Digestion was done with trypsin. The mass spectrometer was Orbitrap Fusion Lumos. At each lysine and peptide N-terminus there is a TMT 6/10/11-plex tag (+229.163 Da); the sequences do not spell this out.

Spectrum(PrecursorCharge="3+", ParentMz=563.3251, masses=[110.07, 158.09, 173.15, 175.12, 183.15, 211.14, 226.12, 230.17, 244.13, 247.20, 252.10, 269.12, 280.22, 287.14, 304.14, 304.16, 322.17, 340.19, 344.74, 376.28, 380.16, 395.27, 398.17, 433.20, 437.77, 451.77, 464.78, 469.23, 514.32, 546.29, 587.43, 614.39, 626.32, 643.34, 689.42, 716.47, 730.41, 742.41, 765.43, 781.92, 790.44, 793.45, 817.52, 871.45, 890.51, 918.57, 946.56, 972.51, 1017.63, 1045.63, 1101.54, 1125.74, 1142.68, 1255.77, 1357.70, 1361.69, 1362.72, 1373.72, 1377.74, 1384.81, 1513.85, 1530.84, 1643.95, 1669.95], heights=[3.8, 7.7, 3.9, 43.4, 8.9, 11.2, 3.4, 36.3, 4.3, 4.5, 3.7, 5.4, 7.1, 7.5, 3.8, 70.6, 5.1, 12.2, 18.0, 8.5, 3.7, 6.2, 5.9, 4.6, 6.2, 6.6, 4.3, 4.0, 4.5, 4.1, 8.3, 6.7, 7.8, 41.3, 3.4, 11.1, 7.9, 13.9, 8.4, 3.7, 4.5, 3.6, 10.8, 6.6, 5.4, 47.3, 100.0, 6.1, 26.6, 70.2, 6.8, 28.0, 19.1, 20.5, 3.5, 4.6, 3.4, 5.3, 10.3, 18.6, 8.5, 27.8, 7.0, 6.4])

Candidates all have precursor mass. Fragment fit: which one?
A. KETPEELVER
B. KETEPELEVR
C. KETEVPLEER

KETEVPLEER, option C.

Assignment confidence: 0.99
Matched peaks: 946.56 -> b4 | 304.16 -> y2 | 1045.63 -> b5 | 918.57 -> a4 | 175.12 -> y1 | 643.34 -> y5 | 230.17 -> cleaved tag | 1017.63 -> a5 | 1255.77 -> b7 | 1142.68 -> b6 | 1384.81 -> b8 | 742.41 -> y6 | 340.19 -> int(PLE) | 211.14 -> int(PL) | 716.47 -> b2 | 817.52 -> b3 | 183.15 -> int(PL-CO) | 1513.85 -> b9 | 587.43 -> b1 | 626.32 -> y5-NH3 | 158.09 -> y1-NH3 | 287.14 -> y2-NH3 | 1101.54 -> y9 | 871.45 -> y7 | 972.51 -> y8 | 322.17 -> y5++ | 433.20 -> y3 | 514.32 -> b5-H2O++ | 464.78 -> b4-H2O++ | 546.29 -> y4 | 469.23 -> int(PLEE)